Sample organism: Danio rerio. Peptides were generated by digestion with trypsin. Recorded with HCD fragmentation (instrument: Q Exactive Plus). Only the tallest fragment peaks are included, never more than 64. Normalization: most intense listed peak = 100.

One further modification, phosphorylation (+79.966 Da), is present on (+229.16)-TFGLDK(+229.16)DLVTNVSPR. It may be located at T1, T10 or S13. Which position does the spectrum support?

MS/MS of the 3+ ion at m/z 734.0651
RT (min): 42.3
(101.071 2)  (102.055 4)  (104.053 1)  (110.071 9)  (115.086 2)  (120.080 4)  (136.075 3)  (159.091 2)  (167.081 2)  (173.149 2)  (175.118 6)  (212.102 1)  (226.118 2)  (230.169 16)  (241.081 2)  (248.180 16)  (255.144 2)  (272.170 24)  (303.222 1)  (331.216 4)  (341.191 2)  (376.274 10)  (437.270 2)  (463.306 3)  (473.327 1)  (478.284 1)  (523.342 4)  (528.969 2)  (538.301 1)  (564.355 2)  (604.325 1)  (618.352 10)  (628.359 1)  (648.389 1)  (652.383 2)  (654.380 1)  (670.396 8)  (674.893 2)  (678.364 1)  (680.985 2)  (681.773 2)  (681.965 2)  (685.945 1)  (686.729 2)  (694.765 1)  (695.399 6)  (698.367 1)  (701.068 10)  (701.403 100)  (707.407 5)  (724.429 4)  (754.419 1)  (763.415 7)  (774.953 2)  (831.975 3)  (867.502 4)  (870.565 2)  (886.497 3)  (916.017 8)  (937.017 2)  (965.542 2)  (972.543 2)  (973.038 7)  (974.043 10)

Ion evidence (b10++ at 774.953 and b11++ at 831.975) fits S13, not T10. S13 accounts for b1 at 331.216, b7++ at 618.352 and b5 at 763.415, which T1 cannot do. Result: site S13, (+229.16)-TFGLDK(+229.16)DLVTNVS(+79.97)PR.

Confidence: high, 99%
Identified fragments: imm. F = 120.080; y1 = 175.118; tag ion = 230.169; y2-NH3 = 255.144; y2 = 272.170; a1 = 303.222; b1 = 331.216; y3-H3PO4 = 341.191; b2 = 478.284; b7++ = 618.352; b4 = 648.389; y10-H3PO4++ = 670.396; b8++ = 674.893; p-H3PO4+++ = 701.403; b9++ = 724.429; y7-H3PO4 = 754.419; b5 = 763.415; b10++ = 774.953; b11++ = 831.975; y8-H3PO4 = 867.502; y14-H3PO4++ = 886.497; b13-H3PO4++ = 916.017